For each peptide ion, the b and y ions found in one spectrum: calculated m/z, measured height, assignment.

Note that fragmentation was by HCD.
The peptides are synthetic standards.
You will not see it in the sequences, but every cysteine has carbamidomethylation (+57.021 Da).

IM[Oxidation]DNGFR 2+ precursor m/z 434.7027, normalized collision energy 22
(175.119,4) (y1+)
(261.127,20) (b2+)
(322.187,2) (y2+)
(376.154,6) (b3+)
(378.161,24) (y6++)
(379.209,8) (y3+)
(493.252,14) (y4+)
(608.279,100) (y5+)
(755.314,65) (y6+)

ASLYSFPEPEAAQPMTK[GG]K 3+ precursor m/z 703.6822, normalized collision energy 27
(147.113,3) (y1+)
(159.076,4) (b2+)
(272.160,8) (b3+)
(359.699,20) (y5++)
(389.251,6) (y2+)
(435.224,3) (b4+)
(459.247,1) (y7++)
(490.298,7) (y3+)
(522.256,2) (b5+)
(607.814,34) (y10++)
(621.339,5) (y4+)
(669.324,5) (b6+)
(718.392,100) (y5+)
(720.861,67) (y12++)
(794.395,25) (y13++)
(837.911,13) (y14++)
(846.450,5) (y6+)
(895.420,4) (b8+)
(917.487,8) (y7+)
(919.443,15) (y15++)
(975.985,2) (y16++)
(988.524,6) (y8+)
(1117.567,2) (y9+)
(1121.515,3) (b10+)
(1192.552,2) (b11+)
(1214.620,23) (y10+)
(1263.589,2) (b12+)
(1343.662,2) (y11+)
(1440.715,5) (y12+)

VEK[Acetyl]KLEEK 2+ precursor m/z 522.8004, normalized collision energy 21
(147.113,21) (y1+)
(229.118,35) (b2+)
(276.155,59) (y2+)
(399.224,24) (b3+)
(405.198,11) (y3+)
(408.745,100) (y6++)
(473.266,45) (y7++)
(518.282,21) (y4+)
(640.403,4) (b5+)
(646.377,27) (y5+)
(769.445,67) (b6+)
(816.483,53) (y6+)
(898.488,26) (b7+)
(945.525,10) (y7+)